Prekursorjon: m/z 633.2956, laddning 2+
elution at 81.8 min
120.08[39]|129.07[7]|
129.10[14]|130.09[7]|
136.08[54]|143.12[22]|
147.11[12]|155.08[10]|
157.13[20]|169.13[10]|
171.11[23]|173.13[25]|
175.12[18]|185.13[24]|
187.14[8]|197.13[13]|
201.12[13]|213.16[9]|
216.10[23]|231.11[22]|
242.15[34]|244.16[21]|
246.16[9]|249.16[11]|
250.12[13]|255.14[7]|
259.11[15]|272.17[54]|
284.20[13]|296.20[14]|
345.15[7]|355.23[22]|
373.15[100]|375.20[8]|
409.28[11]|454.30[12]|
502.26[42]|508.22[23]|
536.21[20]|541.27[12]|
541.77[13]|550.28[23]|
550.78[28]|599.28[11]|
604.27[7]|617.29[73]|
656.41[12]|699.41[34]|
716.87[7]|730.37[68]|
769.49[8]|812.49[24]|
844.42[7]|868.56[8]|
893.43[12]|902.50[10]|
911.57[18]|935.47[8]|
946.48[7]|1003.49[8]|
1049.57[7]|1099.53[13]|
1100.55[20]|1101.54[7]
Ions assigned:
| m/z | ion |
|---|---|
| 175.12 | y1 |
| 272.17 | y2 |
| 502.26 | y4 |
| 617.29 | y5 |
| 730.37 | y6 |
| 893.43 | y7 |
| 259.11 | b2 |
| 373.15 | b3 |
| 536.21 | b4 |
| 255.14 | y2-17 |
| 599.28 | y5-18 |
| 231.11 | a2 |
| 345.15 | a3 |
| 508.22 | a4 |
| 120.08 | imm. F |
| 136.08 | imm. Y |
Proposed peptide: [Gln->pyro-Glu]-QFNYLDTEPR
Assignment confidence: high, 99%
Elemental formula: C57H80N14O19
Mass error: +3.3 ppm
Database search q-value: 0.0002
Species: Marchantia polymorpha
Order taken from the database: Q1-F2, T7-E8

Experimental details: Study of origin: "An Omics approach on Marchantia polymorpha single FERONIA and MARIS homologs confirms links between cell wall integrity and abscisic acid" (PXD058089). This sample is of Marchantia polymorpha origin. Experimental condition: run type: fraction series; material: thallus with rhizoids; pooled conditions: Tak-1, Tak-2, Mpfer-1, Mpmri-1; extract: strong cation exchange fractionation; fraction: SCX fraction 6. Proteolytic enzyme: trypsin. The mass spectrometer used was Q Exactive Plus, with HCD as the fragmentation method.